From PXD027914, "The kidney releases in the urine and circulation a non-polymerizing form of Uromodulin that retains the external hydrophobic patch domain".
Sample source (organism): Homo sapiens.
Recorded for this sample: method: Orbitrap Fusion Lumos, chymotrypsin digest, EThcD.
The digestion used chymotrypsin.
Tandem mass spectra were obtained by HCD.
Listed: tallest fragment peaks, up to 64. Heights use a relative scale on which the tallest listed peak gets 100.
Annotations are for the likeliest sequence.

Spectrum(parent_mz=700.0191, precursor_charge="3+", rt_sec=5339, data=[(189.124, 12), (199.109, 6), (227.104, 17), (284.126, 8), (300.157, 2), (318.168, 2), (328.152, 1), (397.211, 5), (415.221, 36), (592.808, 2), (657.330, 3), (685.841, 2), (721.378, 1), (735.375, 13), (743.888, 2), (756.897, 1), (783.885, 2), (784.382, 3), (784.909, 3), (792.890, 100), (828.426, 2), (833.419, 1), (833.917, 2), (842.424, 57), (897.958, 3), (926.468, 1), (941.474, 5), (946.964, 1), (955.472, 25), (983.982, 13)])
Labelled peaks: 792.890: b14++, 842.424: b15++, 415.221: y4, 955.472: b17++, 227.104: internal PE, 983.982: b18++, 735.375: b13++, 189.124: y2, 284.126: internal PEG, 199.109: internal PE-CO, 397.211: y4-H2O, 657.330: b11++, 784.382: b14-NH3++, 685.841: b12++, 833.917: b15-NH3++, 783.885: b14-H2O++, 592.808: b10++, 300.157: y3-H2O, 318.168: y3, 833.419: b15-H2O++, 946.964: b17-NH3++
Peptide: DGSQRERLIEEGVDVPEGL
Estimated confidence: 0.99
PTMs: none | Calculated mass: 2097.0338 Da | Error: +0.8 ppm | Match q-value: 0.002 | Taxon: Homo sapiens | Measured neutral mass: 2097.035 Da